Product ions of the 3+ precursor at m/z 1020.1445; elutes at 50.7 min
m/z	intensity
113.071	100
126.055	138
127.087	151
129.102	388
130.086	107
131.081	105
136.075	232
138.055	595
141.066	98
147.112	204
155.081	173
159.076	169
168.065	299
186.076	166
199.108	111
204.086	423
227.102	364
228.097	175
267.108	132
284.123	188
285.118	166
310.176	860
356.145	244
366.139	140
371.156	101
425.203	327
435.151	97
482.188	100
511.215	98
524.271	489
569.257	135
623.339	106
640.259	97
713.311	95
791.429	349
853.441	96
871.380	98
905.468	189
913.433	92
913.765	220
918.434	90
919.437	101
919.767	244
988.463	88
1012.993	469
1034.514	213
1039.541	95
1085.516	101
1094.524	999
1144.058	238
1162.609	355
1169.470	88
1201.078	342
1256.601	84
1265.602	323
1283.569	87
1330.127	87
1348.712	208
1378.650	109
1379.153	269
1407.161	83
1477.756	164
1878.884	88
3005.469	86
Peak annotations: 147.11 -> y1+ +K, 310.18 -> y2+ +Y, 425.20 -> y3+ +D, 524.27 -> y4+ +V, 623.34 -> y5+ +V, 791.43 -> y7+ +PA, 905.47 -> y8+ +N, 1034.51 -> y9+ +E, 1162.61 -> y10+ +K, 1348.71 -> y12+ +SV, 1477.76 -> y13+ +E, 1012.99 -> y17++, 1094.52 -> y18++ +Y, 1144.06 -> y19++ +V, 1201.08 -> y20++ +N, 1265.60 -> y21++ +E, 1330.13 -> y22++ +E, 1378.65 -> y23++ +P, 1407.16 -> y24++ +G, 159.08 -> b2+ +GT, 871.38 -> b9+, 129.10 -> y1-H2O+, 130.09 -> y1-NH3+, 1085.52 -> y18-H2O++, 1256.60 -> y21-H2O++, 141.07 -> b2-H2O+, 228.10 -> b3-H2O+, 285.12 -> b4-H2O+, 511.22 -> b6-H2O+, 640.26 -> b7-H2O+, 131.08 -> a2+, 127.09 -> GP-CO internal, 155.08 -> GP internal, 199.11 -> PE-CO internal, 227.10 -> PE internal, 284.12 -> GPE internal, 356.15 -> PEE internal, 371.16 -> SGPE internal, 435.15 -> SEW(diox) internal, 569.26 -> PEENV internal, 136.08 -> immonium Y, 1379.15 -> y23++ M+1
Candidate sequences:
#1 GTSGPEENVYSEW(diox)LESVKENPAVVDYK 85%
#2 none of these 15%
Modified residues: dioxidation on W13
Error: +0.8 ppm
Explained intensity: 73%
Backbone bonds with an ion: 20 of 26
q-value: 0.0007
Protein's organism: Mus musculus

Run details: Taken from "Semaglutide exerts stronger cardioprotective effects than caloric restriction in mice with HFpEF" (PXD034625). Sample from Mus musculus. Sample conditions: material: blood plasma. Protein cleavage by trypsin. The fragmentation method was HCD.